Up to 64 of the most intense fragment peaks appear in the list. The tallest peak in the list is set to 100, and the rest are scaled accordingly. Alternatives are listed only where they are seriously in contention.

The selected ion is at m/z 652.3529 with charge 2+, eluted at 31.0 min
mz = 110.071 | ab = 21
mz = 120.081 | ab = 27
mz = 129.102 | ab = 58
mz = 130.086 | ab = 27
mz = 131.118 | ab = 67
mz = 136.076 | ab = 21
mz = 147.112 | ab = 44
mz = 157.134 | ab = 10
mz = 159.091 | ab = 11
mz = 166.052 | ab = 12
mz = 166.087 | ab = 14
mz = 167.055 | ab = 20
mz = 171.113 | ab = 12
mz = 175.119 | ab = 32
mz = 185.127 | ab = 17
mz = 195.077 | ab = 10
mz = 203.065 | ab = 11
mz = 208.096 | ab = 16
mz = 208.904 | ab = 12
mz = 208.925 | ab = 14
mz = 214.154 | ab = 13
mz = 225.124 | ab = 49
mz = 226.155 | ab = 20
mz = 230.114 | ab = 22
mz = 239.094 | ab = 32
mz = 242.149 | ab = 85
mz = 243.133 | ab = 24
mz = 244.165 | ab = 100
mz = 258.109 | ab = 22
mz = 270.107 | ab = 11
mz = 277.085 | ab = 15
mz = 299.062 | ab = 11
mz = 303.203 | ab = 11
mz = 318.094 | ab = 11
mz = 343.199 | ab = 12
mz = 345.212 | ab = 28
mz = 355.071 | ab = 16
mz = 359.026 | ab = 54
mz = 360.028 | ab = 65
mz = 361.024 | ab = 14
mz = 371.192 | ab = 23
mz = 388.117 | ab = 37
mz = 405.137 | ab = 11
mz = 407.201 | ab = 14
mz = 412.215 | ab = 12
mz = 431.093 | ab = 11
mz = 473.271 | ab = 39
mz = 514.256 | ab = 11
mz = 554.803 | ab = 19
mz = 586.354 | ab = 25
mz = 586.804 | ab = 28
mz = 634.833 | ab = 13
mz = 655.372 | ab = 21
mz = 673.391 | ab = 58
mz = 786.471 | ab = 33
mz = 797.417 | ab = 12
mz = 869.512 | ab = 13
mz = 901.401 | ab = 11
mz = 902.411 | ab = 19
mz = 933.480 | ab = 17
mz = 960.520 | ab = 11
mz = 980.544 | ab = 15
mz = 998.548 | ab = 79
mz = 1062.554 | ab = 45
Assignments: 129.102 [y_1-H2O], 130.086 [y_1-NH3], 147.112 [y_1], 214.154 [a_2], 225.124 [b_2-NH3], 226.155 [y_2-H2O], 230.114 [internal GAT], 242.149 [b_2], 244.165 [y_2], 343.199 [a_3], 345.212 [y_3], 371.192 [b_3], 473.271 [y_5], 586.354 [y_6], 586.804 [y_11-H2O^2+], 655.372 [y_7-H2O], 673.391 [y_7], 786.471 [y_8], 869.512 [y_9-CH4SO], 998.548 [y_10-CH4SO], 1062.554 [y_10]
Candidate: IQEM[Oxidation]LSLGATPK
Confidence in the match: very high
Alternative assignments: none close
Modified residues: oxidation on M4
Share of listed intensity explained: 50%
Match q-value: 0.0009
Observed mass: 1302.691 Da
Stretches of unproven order: I1-Q2, G8-A9

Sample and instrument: The digest was prepared with trypsin. Recorded with HCD fragmentation (instrument: Q Exactive).